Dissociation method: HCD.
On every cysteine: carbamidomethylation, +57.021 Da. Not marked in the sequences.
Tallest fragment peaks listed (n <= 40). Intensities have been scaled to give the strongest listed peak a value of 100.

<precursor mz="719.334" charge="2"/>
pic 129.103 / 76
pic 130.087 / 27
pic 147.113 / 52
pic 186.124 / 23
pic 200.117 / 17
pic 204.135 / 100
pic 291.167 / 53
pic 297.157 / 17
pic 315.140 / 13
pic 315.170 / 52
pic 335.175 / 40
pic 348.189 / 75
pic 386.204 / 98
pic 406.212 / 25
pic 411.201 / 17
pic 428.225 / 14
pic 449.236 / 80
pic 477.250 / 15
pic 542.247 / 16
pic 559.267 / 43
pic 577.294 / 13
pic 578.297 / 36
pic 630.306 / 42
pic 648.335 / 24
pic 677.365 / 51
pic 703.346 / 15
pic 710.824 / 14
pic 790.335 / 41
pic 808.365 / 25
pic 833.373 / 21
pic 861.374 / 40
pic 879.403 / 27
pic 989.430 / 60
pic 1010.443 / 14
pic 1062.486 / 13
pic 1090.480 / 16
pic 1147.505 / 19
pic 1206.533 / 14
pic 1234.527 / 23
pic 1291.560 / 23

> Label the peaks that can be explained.
147.113 is y(1) +K; 204.135 is y(2) +G; 291.167 is y(3) +S; 348.189 is y(4) +G; 449.236 is y(5) +T; 577.294 is y(6) +Q; 648.335 is y(7) +A; 808.365 is y(8) +C; 879.403 is y(9) +A; 1010.443 is y(10) +M; 200.117 is b(1) +[Carbamyl]-R; 315.140 is b(2) +D; 428.225 is b(3) +L; 559.267 is b(4) +M; 630.306 is b(5) +A; 790.335 is b(6) +C; 861.374 is b(7) +A; 989.430 is b(8) +Q; 1090.480 is b(9) +T; 1147.505 is b(10) +G; 1234.527 is b(11) +S; 1291.560 is b(12) +G; 129.103 is y(1)-H2O; 130.087 is y(1)-NH3; 186.124 is y(2)-H2O; 411.201 is b(3)-NH3; 542.247 is b(4)-NH3; 833.373 is a(7); 1062.486 is a(9); 1206.533 is a(11); 710.824 is p-NH3++

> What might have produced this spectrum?
[Carbamyl]-RDLMACAQTGSGK (high)